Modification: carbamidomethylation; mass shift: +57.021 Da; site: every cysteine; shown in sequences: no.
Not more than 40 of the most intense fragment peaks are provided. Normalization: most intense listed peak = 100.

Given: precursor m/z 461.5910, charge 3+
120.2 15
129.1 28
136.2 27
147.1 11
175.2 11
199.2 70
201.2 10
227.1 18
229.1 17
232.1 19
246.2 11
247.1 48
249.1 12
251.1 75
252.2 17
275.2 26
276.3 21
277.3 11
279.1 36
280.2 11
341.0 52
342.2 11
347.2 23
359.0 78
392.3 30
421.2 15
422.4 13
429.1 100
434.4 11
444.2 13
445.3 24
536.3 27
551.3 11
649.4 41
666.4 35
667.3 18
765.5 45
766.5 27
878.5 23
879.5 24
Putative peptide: LIN(deam)YLVDEFKK
Estimated confidence: strong
Elemental formula: C66H103N13O19; Calculated monoisotopic mass: 1381.7493 Da; Error: +1.3 ppm; Observed mass: 1381.751 Da; Residues whose order the peaks leave open: N3-Y4, E8-F9
Annotated peaks: 120.2 immonium F, 129.1 y1-18, 136.2 immonium Y, 147.1 y1, 199.2 a2, 227.1 b2, 275.2 y2, 359.0 b6(2+), 551.3 y4, 666.4 y5, 667.3 y5+i, 765.5 y6, 766.5 y6+i, 878.5 y7

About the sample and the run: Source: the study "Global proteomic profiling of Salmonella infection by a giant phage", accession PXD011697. The sample was obtained from Salmonella phage SPN3US. Sample conditions: material: cells; medium: M9CA medium with glucose. Protein cleavage by trypsin. Spectra from Orbitrap Fusion Lumos. Low-resolution MS/MS; allow 0.5 m/z on fragment masses.